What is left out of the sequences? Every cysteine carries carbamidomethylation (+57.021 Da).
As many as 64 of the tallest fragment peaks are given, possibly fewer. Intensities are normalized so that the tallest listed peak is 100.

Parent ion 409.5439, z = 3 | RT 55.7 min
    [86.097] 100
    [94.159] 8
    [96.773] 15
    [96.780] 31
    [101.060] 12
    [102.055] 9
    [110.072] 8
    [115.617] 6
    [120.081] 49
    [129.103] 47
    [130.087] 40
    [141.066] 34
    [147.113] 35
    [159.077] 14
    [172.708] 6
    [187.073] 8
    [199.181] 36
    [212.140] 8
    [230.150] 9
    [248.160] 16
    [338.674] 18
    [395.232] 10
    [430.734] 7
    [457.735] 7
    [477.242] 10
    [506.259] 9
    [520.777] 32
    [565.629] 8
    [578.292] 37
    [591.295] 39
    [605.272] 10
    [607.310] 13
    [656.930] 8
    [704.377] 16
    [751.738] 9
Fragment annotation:
Imm-F	120.081
y1-18	129.103
y1-17	130.087
y1	147.113
a2	159.077
b2	187.073
y2-18	230.150
y2	248.160
y3	395.232
y4-17	506.259
y8^2	520.777
y9^2	578.292
b5	605.272
Suggested sequence: ADDRFVQFTK, 99%
Elemental formula: C55H83N15O17 | Precursor error: +0.6 ppm | Intensity explained: 44% | From protein: General stress protein 18 (yfkM, P80876) | Neutral mass: 1225.610 Da | Order not shown by the fragments: D3-F5, V6-Q7

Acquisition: The study's record names Escherichia coli and Bacillus subtilis subsp. subtilis 6051-HGW. Sample details: strain: ATCC 6051; material: cells; medium: Bacillus minimal medium with glucose; treatment: glucose-2-13C labeling; dose: 0% 13C2 glucose (natural abundance). Digestion enzyme: trypsin. These are HCD spectra acquired on Q Exactive Plus.